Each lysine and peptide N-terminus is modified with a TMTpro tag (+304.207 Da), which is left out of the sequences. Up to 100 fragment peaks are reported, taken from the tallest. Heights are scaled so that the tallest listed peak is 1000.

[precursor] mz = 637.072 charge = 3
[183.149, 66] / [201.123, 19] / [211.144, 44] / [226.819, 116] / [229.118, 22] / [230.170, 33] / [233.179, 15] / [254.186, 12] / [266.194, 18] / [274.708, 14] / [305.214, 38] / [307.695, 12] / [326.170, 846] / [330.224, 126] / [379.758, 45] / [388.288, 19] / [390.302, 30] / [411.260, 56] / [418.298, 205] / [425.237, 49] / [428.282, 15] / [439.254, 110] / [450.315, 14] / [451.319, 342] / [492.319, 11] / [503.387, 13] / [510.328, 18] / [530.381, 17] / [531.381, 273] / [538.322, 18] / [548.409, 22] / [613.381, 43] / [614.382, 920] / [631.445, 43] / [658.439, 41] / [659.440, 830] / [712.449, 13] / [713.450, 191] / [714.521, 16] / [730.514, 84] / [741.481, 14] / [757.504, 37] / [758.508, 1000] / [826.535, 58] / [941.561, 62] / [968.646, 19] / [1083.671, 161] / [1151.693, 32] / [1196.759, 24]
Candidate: LIQVPLDLVYK (prob. 99%)
Mods: only the fixed ones
Formula: C79[13C]14H155N15[15N]4O22
Monoisotopic mass: 1908.1945 Da
Backbone bonds with an ion: 9 of 10
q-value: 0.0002
Protein's organism: Bdellovibrio bacteriovorus
Measured neutral mass: 1908.194 Da
Order taken from the database: P5-L6
Ion assignments:
- 758.508: b4
- 614.382: y2
- 326.170: internal-PLD
- 659.440: b3
- 451.319: y1
- 531.381: b2
- 418.298: b1
- 713.450: y3
- 1083.671: b7
- 439.254: internal-PLDL
- 730.514: a4
- 183.149: internal-PL-CO
- 941.561: y5
- 826.535: y4
- 425.237: internal-VPLD
- 211.144: internal-PL
- 631.445: a3
- 305.214: intact tag
- 1151.693: y7
- 390.302: a1
- 1196.759: b8
- 229.118: internal-LD
- 201.123: internal-LD-CO
- 968.646: b6
- 538.322: internal-PLDLV
- 741.481: b4-NH3
- 503.387: a2
- 307.695: y2²⁺

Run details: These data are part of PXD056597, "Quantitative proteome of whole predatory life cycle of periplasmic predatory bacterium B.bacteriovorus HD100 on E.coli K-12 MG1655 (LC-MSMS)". Sample source (organism): Bdellovibrio bacteriovorus HD100. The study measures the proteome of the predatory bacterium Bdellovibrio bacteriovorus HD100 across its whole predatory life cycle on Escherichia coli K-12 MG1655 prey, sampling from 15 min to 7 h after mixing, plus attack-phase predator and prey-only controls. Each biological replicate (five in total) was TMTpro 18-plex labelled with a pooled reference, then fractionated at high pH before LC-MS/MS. The sample: strain: HD100 and K-12 MG1655; material: cell pellet; genotype: wild type; medium: Ca/HEPES buffer. The proteins were cleaved with trypsin. The instrument used was Orbitrap Fusion Lumos.